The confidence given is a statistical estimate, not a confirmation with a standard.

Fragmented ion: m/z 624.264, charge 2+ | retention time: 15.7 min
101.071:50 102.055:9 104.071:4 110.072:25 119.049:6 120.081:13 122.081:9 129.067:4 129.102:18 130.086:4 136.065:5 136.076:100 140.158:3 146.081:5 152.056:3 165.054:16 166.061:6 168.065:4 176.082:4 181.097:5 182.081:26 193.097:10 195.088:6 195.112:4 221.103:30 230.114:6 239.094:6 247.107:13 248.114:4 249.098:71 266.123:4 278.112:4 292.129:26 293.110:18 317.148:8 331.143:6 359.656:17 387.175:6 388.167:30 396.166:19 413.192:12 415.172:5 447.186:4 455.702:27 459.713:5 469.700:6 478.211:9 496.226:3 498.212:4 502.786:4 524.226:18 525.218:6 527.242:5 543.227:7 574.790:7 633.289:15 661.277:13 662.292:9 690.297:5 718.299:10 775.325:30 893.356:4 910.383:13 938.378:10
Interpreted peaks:
182.081 → y1
249.098 → b2
396.166 → b3
524.226 → b4
661.277 → b5
331.143 → b5^2
718.299 → b6
359.656 → b6^2
775.325 → b7
388.167 → b7^2
938.378 → b8
469.700 → b8^2
292.129 → y2-H2O
293.110 → y2-NH3
525.218 → b9-NH3^2
221.103 → a2
496.226 → a4
633.289 → a5
195.088 → int. HG
266.123 → int. QH
278.112 → int. GGY
413.192 → int. HFQ
415.172 → int. HGGY
101.071 → Imm-Q
110.072 → Imm-H
120.081 → Imm-F
136.076 → Imm-Y
Peptide matches:
1) (pyro)-QHFQHGGYQY: confident, 99%
Modifications: cyclisation to pyroglutamate on the N-terminus
Formula: C58H70N16O16
Calculated monoisotopic mass: 1246.5156 Da
Cleavages seen: 8 of 9
Species: Homo sapiens

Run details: Organism(s): Homo sapiens. Immunopeptidomes of renal cell carcinoma tumours from 13 patients were profiled to find tumour-specific HLA class I ligands and neoantigens. Patient exome sequencing gave personalised protein databases. Peptides were identified by database search and de novo sequencing, and each tumour's peptides were fractionated and run as a fraction series. There was no protease digestion in this experiment. Analysis was carried out on Q Exactive HF.